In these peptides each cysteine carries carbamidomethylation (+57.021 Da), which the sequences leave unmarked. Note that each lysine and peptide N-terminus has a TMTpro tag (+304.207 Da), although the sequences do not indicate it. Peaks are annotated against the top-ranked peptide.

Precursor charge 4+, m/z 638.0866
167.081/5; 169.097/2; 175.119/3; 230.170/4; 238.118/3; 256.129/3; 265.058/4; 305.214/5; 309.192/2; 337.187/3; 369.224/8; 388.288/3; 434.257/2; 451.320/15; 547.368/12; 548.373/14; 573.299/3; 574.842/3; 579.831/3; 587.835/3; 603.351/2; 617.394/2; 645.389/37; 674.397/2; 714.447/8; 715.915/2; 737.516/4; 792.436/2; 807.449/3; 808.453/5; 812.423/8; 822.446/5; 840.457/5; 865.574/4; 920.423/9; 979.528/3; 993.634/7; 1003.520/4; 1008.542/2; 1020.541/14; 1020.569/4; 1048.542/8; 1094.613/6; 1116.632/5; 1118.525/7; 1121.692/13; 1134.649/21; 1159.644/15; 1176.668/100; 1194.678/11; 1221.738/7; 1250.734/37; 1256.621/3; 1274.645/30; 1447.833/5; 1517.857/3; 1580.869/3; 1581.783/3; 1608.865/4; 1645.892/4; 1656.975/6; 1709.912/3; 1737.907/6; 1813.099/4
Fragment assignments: 305.214 whole tag, 451.320 y1, 548.373 y2, 617.394 y3-98, 674.397 b6(2+), 714.447 y4-98, 715.915 b7-18(2+), 737.516 b1, 812.423 y4, 865.574 b2, 993.634 b3, 1003.520 y6-98, 1121.692 b4, 1250.734 b5, 1580.869 a8, 1608.865 b8, 1709.912 a9, 1737.907 b9
Peptide: KQQQEPTCEPS[Phospho]PK (confidence 0.99)
Chemical formula: C88[13C]21H181N22[15N]6O36PS | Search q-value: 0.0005 | Source protein: High mobility group protein HMGI-C (Hmga2, P52927) | Position in protein: 34-46 | Measured neutral mass: 2548.317 Da

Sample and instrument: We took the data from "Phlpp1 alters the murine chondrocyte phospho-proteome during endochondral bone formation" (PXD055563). The sample comes from Mus musculus. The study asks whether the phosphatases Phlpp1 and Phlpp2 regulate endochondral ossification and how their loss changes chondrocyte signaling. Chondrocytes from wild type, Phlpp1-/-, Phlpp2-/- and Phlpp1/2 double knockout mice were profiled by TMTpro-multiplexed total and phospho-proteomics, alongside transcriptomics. The sample: material: chondrocytes; extract: phosphopeptide enriched (Fe-NTA); fraction: 02. Proteolytic enzyme: trypsin. The instrument was Orbitrap Fusion Lumos.